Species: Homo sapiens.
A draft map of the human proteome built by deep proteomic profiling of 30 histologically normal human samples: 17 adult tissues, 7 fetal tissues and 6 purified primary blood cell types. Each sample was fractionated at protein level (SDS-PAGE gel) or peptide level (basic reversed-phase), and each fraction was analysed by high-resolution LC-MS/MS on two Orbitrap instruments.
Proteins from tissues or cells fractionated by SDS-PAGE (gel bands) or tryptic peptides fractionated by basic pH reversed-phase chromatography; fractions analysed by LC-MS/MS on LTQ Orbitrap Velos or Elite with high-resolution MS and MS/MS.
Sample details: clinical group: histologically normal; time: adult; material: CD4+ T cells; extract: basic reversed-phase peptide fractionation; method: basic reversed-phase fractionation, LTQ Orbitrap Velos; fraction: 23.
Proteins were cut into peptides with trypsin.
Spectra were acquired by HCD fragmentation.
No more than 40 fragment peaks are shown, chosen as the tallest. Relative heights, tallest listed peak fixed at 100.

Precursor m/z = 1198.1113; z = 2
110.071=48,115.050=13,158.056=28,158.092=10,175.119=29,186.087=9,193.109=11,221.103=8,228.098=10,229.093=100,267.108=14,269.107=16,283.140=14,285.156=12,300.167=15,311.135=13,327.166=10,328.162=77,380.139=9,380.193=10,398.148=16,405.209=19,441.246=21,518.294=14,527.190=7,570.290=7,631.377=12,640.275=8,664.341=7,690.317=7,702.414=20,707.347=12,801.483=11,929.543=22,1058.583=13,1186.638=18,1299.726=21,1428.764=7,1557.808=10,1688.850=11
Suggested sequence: [Carbamyl]-NAVLEHMEELQEQVALLTER (0.90)
Calculated monoisotopic mass: 2394.1849 Da
Precursor mass error: +9.6 ppm
Source protein: Formin-like protein 1 (FMNL1, O95466)
Measured neutral mass: 2394.208 Da
Matched peaks: 110.071 is immonium H, 158.056 is b(1), 158.092 is y(1)-NH3, 175.119 is y(1), 229.093 is b(2), 267.108 is int(EH), 269.107 is int(HM), 300.167 is a(3), 311.135 is b(3)-NH3, 328.162 is b(3), 380.139 is int(EHM-H2O), 380.193 is int(LEH), 398.148 is int(EHM), 405.209 is y(3), 441.246 is b(4), 518.294 is y(4), 527.190 is int(EHME), 570.290 is b(5), 631.377 is y(5), 690.317 is b(6)-NH3, 702.414 is y(6), 707.347 is b(6), 801.483 is y(7), 929.543 is y(8), 1058.583 is y(9), 1186.638 is y(10), 1299.726 is y(11), 1428.764 is y(12), 1557.808 is y(13), 1688.850 is y(14)